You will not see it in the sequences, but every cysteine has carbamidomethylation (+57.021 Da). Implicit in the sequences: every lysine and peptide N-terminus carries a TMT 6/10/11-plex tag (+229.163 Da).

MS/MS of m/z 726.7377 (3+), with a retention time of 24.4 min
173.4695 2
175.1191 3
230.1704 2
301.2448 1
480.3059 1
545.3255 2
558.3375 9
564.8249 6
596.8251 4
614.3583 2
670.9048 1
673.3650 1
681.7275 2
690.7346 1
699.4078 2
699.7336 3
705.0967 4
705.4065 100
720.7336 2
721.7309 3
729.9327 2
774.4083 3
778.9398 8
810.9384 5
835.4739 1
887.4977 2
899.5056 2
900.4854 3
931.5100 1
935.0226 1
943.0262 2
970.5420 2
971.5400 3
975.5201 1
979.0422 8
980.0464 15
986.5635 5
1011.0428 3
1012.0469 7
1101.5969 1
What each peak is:
175.1191  y1
230.1704  tag ion
558.3375  y6
596.8251  b7^2+
673.3650  y7
705.4065  prec-64^3+
720.7336  prec-18^3+
729.9327  y12^2+
774.4083  y8
810.9384  b11^2+
887.4977  y9
931.5100  b14^2+
986.5635  y10
1101.5969  y11
Interpretation: GTANM(ox)KDVLTDLAGAAR
Posterior probability: 99%
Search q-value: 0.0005; Measured neutral mass: 2177.191 Da; Residues whose order the peaks leave open: G1-M5, L12-G14

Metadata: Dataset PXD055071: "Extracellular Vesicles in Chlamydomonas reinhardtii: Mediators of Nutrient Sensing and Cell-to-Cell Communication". Sample source (organism): Chlamydomonas reinhardtii. Sample details: material: extracellular vesicles from culture medium. The proteins had been digested by trypsin. Instrument used: Orbitrap Fusion. Fragmentation used: HCD.